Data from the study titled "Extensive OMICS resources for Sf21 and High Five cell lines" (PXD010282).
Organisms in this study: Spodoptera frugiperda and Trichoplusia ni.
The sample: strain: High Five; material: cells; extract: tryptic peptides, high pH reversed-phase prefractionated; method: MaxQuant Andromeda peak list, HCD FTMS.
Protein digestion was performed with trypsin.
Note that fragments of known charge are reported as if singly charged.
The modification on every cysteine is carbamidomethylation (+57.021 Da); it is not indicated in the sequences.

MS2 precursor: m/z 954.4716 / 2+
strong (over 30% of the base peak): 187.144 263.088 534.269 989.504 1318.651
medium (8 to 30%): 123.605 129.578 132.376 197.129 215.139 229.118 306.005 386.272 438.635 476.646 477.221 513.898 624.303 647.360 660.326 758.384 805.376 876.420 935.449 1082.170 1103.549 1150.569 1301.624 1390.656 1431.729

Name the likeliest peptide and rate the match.
- APHDLINDINSGALTIDE - firm

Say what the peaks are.
187.144 → int LT-CO
197.129 → int LT-H2O
215.139 → int LT
229.118 → int DL
263.088 → y2
477.221 → y4
534.269 → b5
624.303 → b12 2+
647.360 → b6
758.384 → b15-NH3 2+
876.420 → b8
989.504 → b9
1103.549 → b10
1301.624 → b13-NH3
1318.651 → b13
1431.729 → b14

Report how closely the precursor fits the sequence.
m/z calculated: 954.4709. Resulting error: +0.7 ppm.